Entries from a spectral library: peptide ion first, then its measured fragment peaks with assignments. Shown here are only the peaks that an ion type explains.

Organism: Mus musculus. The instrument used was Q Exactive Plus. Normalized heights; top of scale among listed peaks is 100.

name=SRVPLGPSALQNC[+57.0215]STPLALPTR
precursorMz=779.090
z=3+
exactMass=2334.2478
Peak m/z	rel_int %	ion
175.12	18	y1
183.15	13	internal-PL-CO
185.09	8	internal-PS
211.14	7	internal-PL
244.14	7	b2
343.21	16	b3
373.22	51	y3
384.24	18	y7^2+
424.24	14	b9-H2O^2+
433.25	10	b9^2+
486.30	17	y4
553.35	20	b5
557.34	23	y5
610.37	14	b6
670.43	7	y6
690.85	9	b13^2+
767.48	100	y7
794.46	7	b8
865.49	30	b9
868.52	17	y8
950.59	10	a10
955.56	30	y9
956.55	13	y9 iso1
978.57	23	b10
1106.63	16	b11
1115.59	17	y10
1220.67	7	b12
1229.63	31	y11
1357.69	10	y12
END
Assignment confidence: 0.99